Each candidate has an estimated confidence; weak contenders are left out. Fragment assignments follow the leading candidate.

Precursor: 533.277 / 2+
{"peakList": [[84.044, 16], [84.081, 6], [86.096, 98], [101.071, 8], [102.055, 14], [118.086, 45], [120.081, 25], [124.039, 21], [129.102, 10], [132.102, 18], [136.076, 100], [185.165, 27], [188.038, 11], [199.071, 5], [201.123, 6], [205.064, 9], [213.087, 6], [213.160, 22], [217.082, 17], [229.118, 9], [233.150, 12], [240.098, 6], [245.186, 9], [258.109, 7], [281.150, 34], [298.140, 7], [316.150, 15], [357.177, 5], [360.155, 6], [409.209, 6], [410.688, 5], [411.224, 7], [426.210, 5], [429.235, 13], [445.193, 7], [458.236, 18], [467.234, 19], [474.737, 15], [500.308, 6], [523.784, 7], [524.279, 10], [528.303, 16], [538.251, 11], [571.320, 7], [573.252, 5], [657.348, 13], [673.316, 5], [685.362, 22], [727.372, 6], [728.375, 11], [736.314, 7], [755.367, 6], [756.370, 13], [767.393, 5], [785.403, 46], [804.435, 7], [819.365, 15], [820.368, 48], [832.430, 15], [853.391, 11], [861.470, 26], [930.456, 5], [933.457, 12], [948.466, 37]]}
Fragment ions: y1 (118.086), y2 (281.150), y3 (409.209), y4 (538.251), y7 (853.391), b2 (213.160), b4 (429.235), b5 (528.303), b6 (657.348), b7 (785.403), b8 (948.466), b4-H2O (411.224), b7-H2O (767.393), b8-H2O (930.456), a2 (185.165), a5 (500.308), internal-SE-H2O (199.071), internal-EV-CO (201.123), internal-SE (217.082), internal-EV (229.118), internal-EQ-H2O (240.098), internal-EQ (258.109), internal-VSE-H2O (298.140), internal-VSE (316.150), internal-VEQ (357.177), internal-SEVE (445.193), E-H2O immonium (84.044), L/I immonium (86.096), Q immonium (101.071), E immonium (102.055), Y immonium (136.076)
Candidate: IVSEVEQYV
Conf.: 99%
Alternative assignments: none
Molecular formula: C48H76N10O17; Monoisotopic mass: 1064.5390 Da; Matched intensity: 60%; Cleavages seen: 6 of 8; Protein's organism: Homo sapiens; Observed mass: 1064.539 Da

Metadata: organism=Homo sapiens. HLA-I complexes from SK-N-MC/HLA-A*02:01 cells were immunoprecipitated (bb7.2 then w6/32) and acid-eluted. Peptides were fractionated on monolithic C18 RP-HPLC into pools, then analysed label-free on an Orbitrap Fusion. The peptides under study were measured in the absence of a protease digestion step. MS2 spectra: HCD, acquired on Orbitrap Fusion.